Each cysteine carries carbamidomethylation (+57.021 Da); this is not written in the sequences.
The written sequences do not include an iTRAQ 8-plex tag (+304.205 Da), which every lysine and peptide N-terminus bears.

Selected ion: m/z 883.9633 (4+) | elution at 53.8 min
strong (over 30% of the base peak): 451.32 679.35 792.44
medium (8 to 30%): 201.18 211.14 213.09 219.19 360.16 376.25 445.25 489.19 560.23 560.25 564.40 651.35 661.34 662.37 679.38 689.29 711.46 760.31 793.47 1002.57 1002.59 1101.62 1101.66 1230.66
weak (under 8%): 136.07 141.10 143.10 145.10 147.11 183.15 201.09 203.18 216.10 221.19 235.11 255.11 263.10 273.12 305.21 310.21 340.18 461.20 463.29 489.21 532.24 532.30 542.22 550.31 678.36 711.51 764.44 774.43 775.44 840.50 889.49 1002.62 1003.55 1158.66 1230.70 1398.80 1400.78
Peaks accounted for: internal LP-CO 183.15; internal EA 201.09; internal LP 211.14; internal PD 213.09; internal NT 216.10; internal DF 263.10; internal PLV 310.21; internal ELP 340.18; b1+ 376.25; y1+ 451.32; internal PDFE 489.19; b3-H2O+ 532.30; b3+ 550.31; y2+ 564.40; a4+ 651.35; b4-H2O+ 661.34; b4+ 679.35; y3+ 711.46; a5+ 764.44; b5-H2O+ 774.43; b5+ 792.44; y4+ 840.50; b6+ 889.49; b7+ 1002.57; b9+ 1158.66; y7+ 1230.66; y9+ 1400.78
Best hit: ASSELPLVGNTAPDFEAEAVFDQEFIK (near certain, 99%)
PTMs: only the fixed ones
Calculated monoisotopic mass: 3531.8235 Da
Error: +0.2 ppm
Share of listed intensity explained: 58%
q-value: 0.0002
Neutral mass: 3531.824 Da

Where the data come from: The biological source of the sample is Arachis hypogaea. The sample: run type: fraction series; material: shell; extract: high-pH reversed-phase peptide fraction; itraq channels: mixed treatment conditions. The protease here was trypsin. The measurements were made on TripleTOF 5600.